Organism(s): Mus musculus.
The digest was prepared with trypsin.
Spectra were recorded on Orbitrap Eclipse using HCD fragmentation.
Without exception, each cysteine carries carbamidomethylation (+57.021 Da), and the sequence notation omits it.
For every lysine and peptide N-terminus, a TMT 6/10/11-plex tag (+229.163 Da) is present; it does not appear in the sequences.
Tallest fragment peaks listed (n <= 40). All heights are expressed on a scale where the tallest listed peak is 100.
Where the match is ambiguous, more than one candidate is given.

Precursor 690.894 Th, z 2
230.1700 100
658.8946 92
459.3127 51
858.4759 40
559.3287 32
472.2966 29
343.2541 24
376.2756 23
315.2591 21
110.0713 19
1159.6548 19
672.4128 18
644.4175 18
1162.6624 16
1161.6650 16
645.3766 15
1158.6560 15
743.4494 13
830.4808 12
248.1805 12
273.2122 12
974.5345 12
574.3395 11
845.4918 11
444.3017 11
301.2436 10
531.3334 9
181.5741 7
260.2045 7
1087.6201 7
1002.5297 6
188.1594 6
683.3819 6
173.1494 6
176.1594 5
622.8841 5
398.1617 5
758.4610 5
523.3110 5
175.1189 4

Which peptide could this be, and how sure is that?
LESIADM[+15.9949]K (high)

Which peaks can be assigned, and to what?
m/z 376.28: y1
m/z 523.31: y2
m/z 343.25: b1
m/z 472.30: b2
m/z 559.33: b3
m/z 672.41: b4
m/z 743.45: b5
m/z 858.48: b6
m/z 459.31: y2-64
m/z 574.34: y3-64
m/z 645.38: y4-64
m/z 758.46: y5-64
m/z 845.49: y6-64
m/z 974.53: y7-64
m/z 315.26: a1
m/z 444.30: a2
m/z 531.33: a3
m/z 644.42: a4
m/z 830.48: a6
m/z 658.89: precursor-64^2
m/z 230.17: intact tag

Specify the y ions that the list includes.
y1 and y2.

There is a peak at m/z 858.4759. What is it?
The peak at m/z 858.4759 is the ion b6, which here means the first 6 residues (LESIAD), charge 1+.

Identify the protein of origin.
Vacuolar protein sorting-associated protein 45 (Vps45, P97390), residues 305 to 312.

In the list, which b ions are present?
b1, b2, b3, b4, b5 and b6.